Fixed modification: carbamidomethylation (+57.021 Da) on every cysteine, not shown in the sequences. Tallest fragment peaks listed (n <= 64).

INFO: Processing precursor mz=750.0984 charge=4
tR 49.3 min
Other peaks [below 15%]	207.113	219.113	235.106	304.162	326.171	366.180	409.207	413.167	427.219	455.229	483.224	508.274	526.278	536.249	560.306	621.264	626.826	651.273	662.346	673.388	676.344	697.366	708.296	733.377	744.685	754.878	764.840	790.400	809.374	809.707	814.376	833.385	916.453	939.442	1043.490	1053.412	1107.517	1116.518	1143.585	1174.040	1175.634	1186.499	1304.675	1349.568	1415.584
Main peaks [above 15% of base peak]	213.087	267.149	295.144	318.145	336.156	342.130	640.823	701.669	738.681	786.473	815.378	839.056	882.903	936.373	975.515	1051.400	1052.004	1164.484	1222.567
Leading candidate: TSFFAPDEPQLHVINHIN(+0.98)GEEMGEER
Probability: 0.99
Other candidates: -
Modified residues: deamidation on N18
Molecular formula: C130H193N35O45S
Calculated mass: 2996.3611 Da
Explained intensity: 69%
Cleavages seen: 17 of 25
Protein match: Glyoxalase (elbB, A0A6L9JIK9)
Residues: 36-61
Protein's organism: Photorhabdus laumondii
Order taken from the database: T1-F3, P9-Q10, G19-E21, M22-E24, E25-R26
Interpreted peaks: internal-SF-CO at 207.113, internal-PD at 213.087, internal-FA at 219.113, internal-SF at 235.106, internal-FF-CO at 267.149, internal-FF at 295.144, y2 at 304.162, b3-H2O at 318.145, b3 at 336.156, internal-PDE at 342.130, internal-FFA at 366.180, internal-APDE at 413.167, a4 at 455.229, b4 at 483.224, b5-H2O at 536.249, y5 at 621.264, y11^2+ at 651.273, y18^3+ at 701.669, y12^2+ at 708.296, y19^3+ at 744.685, y13^2+ at 764.840, y14^2+ at 814.376, y21^3+ at 815.378, y22^3+ at 839.056, y15^2+ at 882.903, y8 at 936.373, y16^2+ at 939.442, y18-NH3^2+ at 1043.490, y9 at 1051.400, y18^2+ at 1052.004, y19-H2O^2+ at 1107.517, y19^2+ at 1116.518, y10 at 1164.484, y20^2+ at 1174.040, y21^2+ at 1222.567, y12 at 1415.584

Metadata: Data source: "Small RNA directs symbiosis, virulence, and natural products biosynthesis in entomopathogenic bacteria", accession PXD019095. Origin (species): Photorhabdus laumondii. The study examines how the Hfq-dependent small RNA ArcZ controls specialized metabolite production in entomopathogenic bacteria by base-pairing with the mRNA of the repressor HexA. Label-free proteomics of bacterial cell pellets was used alongside transcriptomics to describe the regulon. enzyme=trypsin. Data were collected on Q Exactive.